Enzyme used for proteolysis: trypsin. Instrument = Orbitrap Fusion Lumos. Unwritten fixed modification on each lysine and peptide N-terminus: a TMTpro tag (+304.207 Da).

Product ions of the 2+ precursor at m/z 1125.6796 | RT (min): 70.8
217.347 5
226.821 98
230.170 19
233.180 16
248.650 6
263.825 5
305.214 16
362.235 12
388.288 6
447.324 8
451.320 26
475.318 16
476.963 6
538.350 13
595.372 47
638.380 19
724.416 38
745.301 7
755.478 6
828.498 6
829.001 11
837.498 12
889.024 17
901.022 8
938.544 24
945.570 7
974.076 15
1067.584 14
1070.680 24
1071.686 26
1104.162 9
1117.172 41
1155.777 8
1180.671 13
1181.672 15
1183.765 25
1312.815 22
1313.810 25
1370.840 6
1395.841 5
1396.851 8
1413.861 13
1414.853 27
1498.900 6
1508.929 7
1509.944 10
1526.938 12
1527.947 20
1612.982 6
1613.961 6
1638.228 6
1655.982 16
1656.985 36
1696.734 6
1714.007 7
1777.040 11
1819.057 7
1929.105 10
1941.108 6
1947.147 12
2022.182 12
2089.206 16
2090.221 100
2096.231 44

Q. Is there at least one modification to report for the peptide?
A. No modifications to list.

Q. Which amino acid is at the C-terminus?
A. K, that is, lysine.

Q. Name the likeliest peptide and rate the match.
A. GIYKLETIEGSK (99%)

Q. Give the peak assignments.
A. 451.32 = y1, 538.35 = y2, 595.37 = y3, 724.42 = y4, 837.50 = y5, 938.54 = y6, 1067.58 = y7, 1180.67 = y8, 1612.98 = y9, 362.24 = b1, 475.32 = b2, 638.38 = b3, 1070.68 = b4, 1183.77 = b5, 1312.82 = b6, 1413.86 = b7, 1526.94 = b8, 1655.98 = b9, 828.50 = b9++, 1395.84 = b7-H2O, 1508.93 = b8-H2O, 447.32 = a2, 1155.78 = a5, 1117.17 = p-NH3++, 305.21 = whole tag, 829.00 = b9++ 13C, 1071.69 = b4 13C, 1181.67 = y8 13C, 1313.81 = b6 13C, 1396.85 = b7-H2O 13C, 1509.94 = b8-H2O 13C, 1527.95 = b8 13C

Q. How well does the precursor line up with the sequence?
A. With a calculated m/z of 1125.6799, the error comes to -0.3 ppm.

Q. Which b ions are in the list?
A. b1, b2, b3, b4, b5, b6, b7, b8 and b9.

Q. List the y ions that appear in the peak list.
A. y1, y2, y3, y4, y5, y6, y7, y8 and y9.

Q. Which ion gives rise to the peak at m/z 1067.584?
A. Identity of m/z 1067.584: y7 - the last 7 residues (ETIEGSK), charge 1+.